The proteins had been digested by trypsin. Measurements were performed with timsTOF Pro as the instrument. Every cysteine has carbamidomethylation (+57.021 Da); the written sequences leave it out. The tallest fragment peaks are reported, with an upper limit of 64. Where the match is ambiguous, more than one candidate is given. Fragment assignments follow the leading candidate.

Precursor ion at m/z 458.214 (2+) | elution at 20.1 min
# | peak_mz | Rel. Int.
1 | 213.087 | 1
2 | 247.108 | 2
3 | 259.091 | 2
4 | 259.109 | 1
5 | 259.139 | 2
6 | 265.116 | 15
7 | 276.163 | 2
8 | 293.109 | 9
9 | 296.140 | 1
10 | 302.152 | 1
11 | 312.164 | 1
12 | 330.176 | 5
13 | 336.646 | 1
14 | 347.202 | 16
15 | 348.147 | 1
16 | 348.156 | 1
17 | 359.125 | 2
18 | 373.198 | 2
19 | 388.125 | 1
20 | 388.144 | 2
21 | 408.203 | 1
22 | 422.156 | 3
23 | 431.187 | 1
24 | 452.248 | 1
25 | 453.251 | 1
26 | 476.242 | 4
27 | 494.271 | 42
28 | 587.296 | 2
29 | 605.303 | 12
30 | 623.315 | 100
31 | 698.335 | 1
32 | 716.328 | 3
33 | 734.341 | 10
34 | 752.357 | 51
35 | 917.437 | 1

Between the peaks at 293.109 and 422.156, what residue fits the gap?
The distance between the peaks is 129.047, which fits the residue mass of glutamate (E), 129.043.

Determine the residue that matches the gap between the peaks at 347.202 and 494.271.
Measured gap 147.069 versus residue mass 147.068: a match to phenylalanine (F).

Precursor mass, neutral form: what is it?
Applying (m/z − 1.00728) × 2 yields 914.413 Da.

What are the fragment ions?
ion	m/z
y5	623.315
y6	752.357
y4	494.271
y3	347.202
a2	265.116
y5-H2O	605.303
y6-H2O	734.341
b2	293.109
y3-NH3	330.176
b3	422.156
int. EE	259.091
y2-NH3	259.139
y2	276.163
y5++	312.164
int. EFA	348.156

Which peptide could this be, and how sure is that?
YEEFATR 0.99